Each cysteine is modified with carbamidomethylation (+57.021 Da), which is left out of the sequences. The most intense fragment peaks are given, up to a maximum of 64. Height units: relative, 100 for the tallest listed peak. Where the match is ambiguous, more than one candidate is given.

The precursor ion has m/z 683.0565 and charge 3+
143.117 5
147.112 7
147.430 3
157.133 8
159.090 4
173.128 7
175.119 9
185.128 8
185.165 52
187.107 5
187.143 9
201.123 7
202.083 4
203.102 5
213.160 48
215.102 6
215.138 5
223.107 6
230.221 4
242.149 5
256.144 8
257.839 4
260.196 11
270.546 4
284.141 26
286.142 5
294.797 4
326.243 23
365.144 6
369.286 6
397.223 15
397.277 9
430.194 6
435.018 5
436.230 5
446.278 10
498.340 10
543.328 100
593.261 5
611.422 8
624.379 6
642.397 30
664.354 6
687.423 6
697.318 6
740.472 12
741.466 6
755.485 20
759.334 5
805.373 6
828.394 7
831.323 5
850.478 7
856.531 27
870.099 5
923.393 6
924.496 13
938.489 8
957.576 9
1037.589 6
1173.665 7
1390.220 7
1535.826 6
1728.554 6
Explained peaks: 147.112 -> y1 +K; 260.196 -> y2 +L; 446.278 -> y3 +W; 543.328 -> y4 +P; 642.397 -> y5 +V; 755.485 -> y6 +I; 856.531 -> y7 +T; 957.576 -> y8 +T; 1173.665 -> y10 +DT; 213.160 -> b2 +VI; 326.243 -> b3 +L; 397.277 -> b4 +A; 185.165 -> a2; 369.286 -> a4; 157.133 -> internal LA-CO; 185.128 -> internal LA; 187.143 -> internal TI-CO; 202.083 -> internal SGG; 203.102 -> internal TT; 215.138 -> internal TI; 256.144 -> internal PW-CO; 284.141 -> internal PW; 286.142 -> internal GLD; 365.144 -> internal YSGG; 397.223 -> internal PWL; 159.090 -> immonium W
Best match: VILAYSGGLDTTTIVPWLK, probability 0.99
Precursor error: +3.7 ppm | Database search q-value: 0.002 | Source protein: Argininosuccinate synthase (argG, E6MFI0) | Species: Pseudoramibacter alactolyticus | Neutral mass: 2046.148 Da | Residues whose order the peaks leave open: V1-I2, Y5-L9, D10-T11

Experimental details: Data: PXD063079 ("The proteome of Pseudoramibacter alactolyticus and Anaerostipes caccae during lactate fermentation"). Organisms in this study: Anaerostipes caccae and Pseudoramibacter alactolyticus. The protease used was trypsin. The instrument was Q Exactive, and the fragmentation method was HCD.